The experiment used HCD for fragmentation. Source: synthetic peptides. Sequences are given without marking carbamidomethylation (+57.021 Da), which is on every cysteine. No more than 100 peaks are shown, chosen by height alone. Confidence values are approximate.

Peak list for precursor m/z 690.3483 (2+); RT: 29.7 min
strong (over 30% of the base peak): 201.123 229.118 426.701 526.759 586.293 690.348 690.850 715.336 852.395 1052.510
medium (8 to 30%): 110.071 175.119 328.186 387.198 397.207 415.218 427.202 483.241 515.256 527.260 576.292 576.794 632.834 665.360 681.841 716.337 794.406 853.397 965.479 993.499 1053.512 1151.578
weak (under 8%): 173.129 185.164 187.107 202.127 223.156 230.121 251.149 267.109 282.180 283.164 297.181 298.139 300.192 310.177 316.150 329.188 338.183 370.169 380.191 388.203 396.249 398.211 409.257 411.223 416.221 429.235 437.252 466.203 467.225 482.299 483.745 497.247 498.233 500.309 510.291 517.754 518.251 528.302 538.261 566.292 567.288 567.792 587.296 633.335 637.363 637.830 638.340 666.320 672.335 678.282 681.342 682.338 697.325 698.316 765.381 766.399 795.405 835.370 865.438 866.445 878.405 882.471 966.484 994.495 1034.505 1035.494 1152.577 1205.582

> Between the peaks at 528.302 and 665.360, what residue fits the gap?
Gap 137.058: histidine (H), residue mass 137.059.

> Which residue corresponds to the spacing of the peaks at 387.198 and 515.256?
Measured gap 128.058 versus residue mass 128.059: a match to glutamine (Q).

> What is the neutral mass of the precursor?
From (m/z − 1.00728) × 2 we get 1378.682 Da.

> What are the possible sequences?
DLVSLHEAQPDR (prob. 0.99)

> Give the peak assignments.
175.12: y1; 387.20: y3; 515.26: y4; 586.29: y5; 715.34: y6; 852.40: y7; 426.70: y7^2; 965.48: y8; 483.24: y8^2; 1052.51: y9; 526.76: y9^2; 1151.58: y10; 576.29: y10^2; 632.83: y11^2; 229.12: b2; 328.19: b3; 415.22: b4; 528.30: b5; 665.36: b6; 794.41: b7; 865.44: b8; 993.50: b9; 1205.58: b11; 370.17: y3-NH3; 497.25: y4-H2O; 498.23: y4-NH3; 697.33: y6-H2O; 835.37: y7-NH3; 1034.51: y9-H2O; 517.75: y9-H2O^2; 567.29: y10-H2O^2; 310.18: b3-H2O; 397.21: b4-H2O; 510.29: b5-H2O; 201.12: a2; 300.19: a3; 500.31: a5; 637.36: a6; 681.34: precursor-H2O^2; 681.84: precursor-NH3^2; 690.35: precursor^2; 187.11: internal VS; 223.16: internal LH-CO; 251.15: internal LH; 267.11: internal HE; 338.18: internal SLH; 380.19: internal LHE; 437.25: internal VSLH; 466.20: internal HEAQ; 467.23: internal SLHE; 110.07: immonium H; 202.13: a2 13C; 230.12: b2 13C; 329.19: b3 13C; 388.20: y3 13C; 398.21: b4-H2O 13C; 416.22: b4 13C; 427.20: y7^2 13C; 483.75: y8^2 13C; 518.25: y9-H2O^2 13C; 527.26: y9^2 13C; 567.79: y10-H2O^2 13C; 576.79: y10^2 13C; 587.30: y5 13C; 633.34: y11^2 13C; 682.34: precursor-NH3^2 13C; 690.85: precursor^2 13C; 716.34: y6 13C; 795.41: b7 13C; 853.40: y7 13C; 866.45: b8 13C; 966.48: y8 13C; 994.50: b9 13C; 1053.51: y9 13C; 1152.58: y10 13C

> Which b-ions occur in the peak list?
b2, b3, b4, b5, b6, b7, b8, b9 and b11.

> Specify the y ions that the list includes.
y1, y3, y4, y5, y6, y7, y8, y9, y10 and y11.

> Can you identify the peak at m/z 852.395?
Identity of m/z 852.395: y7 - the last 7 residues (HEAQPDR), charge 1+.

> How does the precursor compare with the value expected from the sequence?
By calculation the m/z is 690.3493, which means an error of -1.5 ppm.